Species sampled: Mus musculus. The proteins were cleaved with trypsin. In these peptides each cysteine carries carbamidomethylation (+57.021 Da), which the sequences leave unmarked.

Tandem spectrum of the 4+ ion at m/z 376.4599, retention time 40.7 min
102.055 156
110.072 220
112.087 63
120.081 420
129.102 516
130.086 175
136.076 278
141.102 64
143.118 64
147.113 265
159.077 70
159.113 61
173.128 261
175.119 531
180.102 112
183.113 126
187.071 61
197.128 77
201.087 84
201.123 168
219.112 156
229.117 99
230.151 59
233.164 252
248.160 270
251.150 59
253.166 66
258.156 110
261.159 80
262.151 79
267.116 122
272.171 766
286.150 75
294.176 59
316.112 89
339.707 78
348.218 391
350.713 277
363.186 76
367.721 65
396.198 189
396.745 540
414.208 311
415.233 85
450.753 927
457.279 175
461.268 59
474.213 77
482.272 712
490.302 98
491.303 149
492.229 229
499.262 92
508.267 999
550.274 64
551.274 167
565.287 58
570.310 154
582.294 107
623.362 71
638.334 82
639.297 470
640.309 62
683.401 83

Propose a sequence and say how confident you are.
{"ERQPAEPPGPLRR": 0.99}

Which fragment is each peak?
  102.055 a1
  112.087 Imm-R-NH3
  175.119 y1
  258.156 a2
  286.150 b2
  339.707 y6-NH3++
  348.218 y6++
  396.198 b3-H2O
  396.745 y7++
  414.208 b3
  461.268 y8++
  582.294 b5

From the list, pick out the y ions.
y1, y6, y7 and y8.